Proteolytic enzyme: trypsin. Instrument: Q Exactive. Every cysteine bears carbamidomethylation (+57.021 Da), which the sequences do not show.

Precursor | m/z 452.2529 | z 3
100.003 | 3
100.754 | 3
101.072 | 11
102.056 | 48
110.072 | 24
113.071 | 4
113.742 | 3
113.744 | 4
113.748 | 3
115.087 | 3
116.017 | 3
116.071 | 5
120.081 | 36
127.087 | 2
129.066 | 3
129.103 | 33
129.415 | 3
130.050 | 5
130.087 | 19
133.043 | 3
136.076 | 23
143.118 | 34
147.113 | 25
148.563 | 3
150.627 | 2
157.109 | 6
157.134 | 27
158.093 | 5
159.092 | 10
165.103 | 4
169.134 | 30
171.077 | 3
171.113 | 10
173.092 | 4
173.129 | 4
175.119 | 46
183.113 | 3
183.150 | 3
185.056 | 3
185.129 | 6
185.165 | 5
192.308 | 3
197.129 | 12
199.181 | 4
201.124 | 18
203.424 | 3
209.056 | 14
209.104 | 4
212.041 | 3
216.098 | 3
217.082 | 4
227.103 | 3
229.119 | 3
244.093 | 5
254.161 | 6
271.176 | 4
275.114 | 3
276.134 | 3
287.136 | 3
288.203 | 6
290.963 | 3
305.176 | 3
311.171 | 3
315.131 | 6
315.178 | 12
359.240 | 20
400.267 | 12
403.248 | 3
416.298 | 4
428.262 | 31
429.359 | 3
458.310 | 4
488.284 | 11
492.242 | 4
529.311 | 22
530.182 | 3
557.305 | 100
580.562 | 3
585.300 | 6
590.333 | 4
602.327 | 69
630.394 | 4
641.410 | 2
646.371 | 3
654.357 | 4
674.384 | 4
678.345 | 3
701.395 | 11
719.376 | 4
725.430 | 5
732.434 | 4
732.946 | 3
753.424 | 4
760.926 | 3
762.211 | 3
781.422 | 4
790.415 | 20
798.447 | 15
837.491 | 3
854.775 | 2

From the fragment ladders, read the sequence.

Precursor neutral mass is 1353.737 Da (m/z 452.2529, charge state 3+).

y-ion series, C-terminus onward, starting at 19.018 (water plus a proton):
y1 175.119: +156.101 = R
y2 288.203: +113.084 = L/I
y3 359.240: +71.037 = A
y4 488.284: +129.044 = E
y5 602.327: +114.043 = N
y6 701.395: +99.068 = V
y7 798.447: +97.052 = P
What is left from the last y ion to MH+: 556.30 = a gap (residues unknown)

Starting from a proton (1.007), the b series reads from the N-terminus:
b? 315.178: +314.171 = maybe K + W; order not shown
b? 428.262: +113.084 = L/I
b? 557.305: +129.043 = E
b? 654.357: +97.052 = P
b? 753.424: +99.067 = V

These steps get as far as [gap 314.171]LEPVNEALR, leaving the gaps open. I and L are not distinguished.

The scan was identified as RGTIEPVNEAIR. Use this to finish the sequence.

RGT weighs 314.170, for the gap of 314.171.
Whole peptide: calculated 1353.736 Da, measured 1353.737.

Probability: 99%
Peak assignments: 175.119: y1 +R, 288.203: y2 +I, 359.240: y3 +A, 488.284: y4 +E, 602.327: y5 +N, 701.395: y6 +V, 798.447: y7 +P, 315.178: b3 +RGT, 158.093: b3++, 428.262: b4 +I, 557.305: b5 +E, 654.357: b6 +P, 753.424: b7 +V, 157.109: y1-H2O, 271.176: y2-NH3, 585.300: y5-NH3, 781.422: y7-NH3, 400.267: a4, 529.311: a5, 725.430: a7, 311.171: int PVN, 315.131: int NEA, 102.056: Imm-E